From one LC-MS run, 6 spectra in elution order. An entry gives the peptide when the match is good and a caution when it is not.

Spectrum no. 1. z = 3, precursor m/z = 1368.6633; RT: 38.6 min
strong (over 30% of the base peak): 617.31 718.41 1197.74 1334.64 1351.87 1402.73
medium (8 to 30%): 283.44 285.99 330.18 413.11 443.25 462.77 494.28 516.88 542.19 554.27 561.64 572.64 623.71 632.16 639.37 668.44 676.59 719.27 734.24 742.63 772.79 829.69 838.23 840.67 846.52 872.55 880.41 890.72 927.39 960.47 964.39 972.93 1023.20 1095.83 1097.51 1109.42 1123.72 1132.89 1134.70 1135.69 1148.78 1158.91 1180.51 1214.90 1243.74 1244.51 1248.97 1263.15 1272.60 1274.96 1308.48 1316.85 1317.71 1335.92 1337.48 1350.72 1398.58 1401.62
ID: no confident match

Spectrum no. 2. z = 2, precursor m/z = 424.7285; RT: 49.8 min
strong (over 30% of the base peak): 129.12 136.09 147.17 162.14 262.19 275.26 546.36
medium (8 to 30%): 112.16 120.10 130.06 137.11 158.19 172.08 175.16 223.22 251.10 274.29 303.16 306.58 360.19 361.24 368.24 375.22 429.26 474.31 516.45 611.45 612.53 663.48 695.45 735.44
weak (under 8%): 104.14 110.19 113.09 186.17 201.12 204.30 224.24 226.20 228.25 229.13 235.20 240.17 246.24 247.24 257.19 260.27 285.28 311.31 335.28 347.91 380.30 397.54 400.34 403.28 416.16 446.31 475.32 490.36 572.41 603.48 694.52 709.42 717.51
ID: [Delta:H(2)C(2)]-LYGNLDK
Estimated probability: 75%
Marked peaks:
mz,ion
275.26,a2
136.09,immonium Y
546.36,y5
129.12,y1-H2O
262.19,y2
147.17,y1
112.16,a1
474.31,b4
303.16,b2
375.22,y3
360.19,b3
446.31,a4
285.28,b2-H2O
709.42,y6
475.32,b4 isotope

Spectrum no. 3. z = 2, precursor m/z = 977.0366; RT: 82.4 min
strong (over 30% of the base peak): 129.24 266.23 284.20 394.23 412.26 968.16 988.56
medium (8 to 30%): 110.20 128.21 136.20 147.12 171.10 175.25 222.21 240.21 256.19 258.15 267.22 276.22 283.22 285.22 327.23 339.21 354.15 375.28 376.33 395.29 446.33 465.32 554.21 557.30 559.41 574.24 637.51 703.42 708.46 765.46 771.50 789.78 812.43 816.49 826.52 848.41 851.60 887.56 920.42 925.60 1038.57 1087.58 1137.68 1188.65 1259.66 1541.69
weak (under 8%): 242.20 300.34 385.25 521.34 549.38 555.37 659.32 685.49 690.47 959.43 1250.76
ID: [Acetyl]-LKQPANATVTAIEQAVEK
Estimated probability: 75%
Marked peaks:
mz,ion
412.26,b3
284.20,b2
129.24,y1-H2O
988.56,y9
968.16,precursor-H2O²⁺
394.23,b3-H2O
266.23,b2-H2O
826.52,y16-H2O²⁺
1188.65,y11
446.33,y4
703.42,y6
1038.57,a10
887.56,y8
147.12,y1
276.22,y2
771.50,y15²⁺
128.21,a1
1137.68,b11
1087.58,y10
816.49,y7
375.28,y3
258.15,y2-H2O
1259.66,y12
574.24,y5
256.19,a2
765.46,b7
557.30,y5-NH3
848.41,b8-H2O
685.49,y6-H2O
690.47,b13²⁺
1250.76,b12

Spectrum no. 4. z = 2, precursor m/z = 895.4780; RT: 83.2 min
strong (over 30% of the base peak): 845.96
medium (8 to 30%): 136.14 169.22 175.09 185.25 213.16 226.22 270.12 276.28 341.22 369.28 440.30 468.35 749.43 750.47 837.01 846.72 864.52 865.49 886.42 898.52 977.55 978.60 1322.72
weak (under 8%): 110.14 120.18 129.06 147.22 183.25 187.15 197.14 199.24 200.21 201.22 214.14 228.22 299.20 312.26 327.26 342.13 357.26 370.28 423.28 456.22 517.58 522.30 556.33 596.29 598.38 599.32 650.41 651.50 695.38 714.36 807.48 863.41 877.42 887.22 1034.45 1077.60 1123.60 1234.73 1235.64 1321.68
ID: unassigned

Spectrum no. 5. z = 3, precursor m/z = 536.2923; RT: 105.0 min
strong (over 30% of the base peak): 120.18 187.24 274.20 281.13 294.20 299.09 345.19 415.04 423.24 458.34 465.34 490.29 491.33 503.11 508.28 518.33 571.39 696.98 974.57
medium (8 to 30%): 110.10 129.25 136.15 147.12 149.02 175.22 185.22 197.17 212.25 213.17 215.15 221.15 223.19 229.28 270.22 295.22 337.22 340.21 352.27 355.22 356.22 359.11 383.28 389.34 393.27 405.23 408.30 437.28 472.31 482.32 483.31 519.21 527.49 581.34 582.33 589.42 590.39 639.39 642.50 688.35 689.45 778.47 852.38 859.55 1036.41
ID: TLDELEELAILAVR with a sodium ion in place of a proton (+21.982 Da) (unlocalised)
Estimated probability: 90%
Marked peaks:
mz,ion
696.98,y12²⁺
274.20,y2
458.34,y4
187.24,a2
518.33,y9²⁺
345.19,y3
571.39,y5
852.38,b7
1036.41,b9
197.17,b2-H2O
642.50,y6
175.22,y1
215.15,b2
639.39,y11²⁺

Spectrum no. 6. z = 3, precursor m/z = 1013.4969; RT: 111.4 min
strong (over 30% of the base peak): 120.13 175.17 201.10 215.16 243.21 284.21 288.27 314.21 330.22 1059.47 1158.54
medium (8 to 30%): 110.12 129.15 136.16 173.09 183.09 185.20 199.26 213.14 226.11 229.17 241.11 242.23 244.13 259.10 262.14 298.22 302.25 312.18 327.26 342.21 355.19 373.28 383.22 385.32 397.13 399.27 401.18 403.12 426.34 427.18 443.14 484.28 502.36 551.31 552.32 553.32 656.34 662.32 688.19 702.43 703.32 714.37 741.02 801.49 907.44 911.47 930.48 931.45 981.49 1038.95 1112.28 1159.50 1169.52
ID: IEAEEENFDFSILDKVVEEANNVDIR at M+1
Estimated probability: 95%
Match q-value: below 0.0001
Marked peaks:
mz,ion
288.27,y2
243.21,b2
215.16,a2
314.21,b3
175.17,y1
1158.54,y10
1059.47,y9
120.13,immonium F
1159.50,y10 isotope
930.48,y8
907.44,y16²⁺
801.49,y7
403.12,y3
484.28,y4-H2O
931.45,y8 isotope
502.36,y4
443.14,b4
1112.28,y19²⁺

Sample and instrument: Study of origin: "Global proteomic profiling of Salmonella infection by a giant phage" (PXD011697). Recorded for this sample: organism: Salmonella enterica serovar Typhimurium; material: cells; medium: M9CA medium with glucose. Protein cleavage by trypsin. Instrument used: Orbitrap Fusion Lumos. Fragment m/z values are accurate only to about 0.5.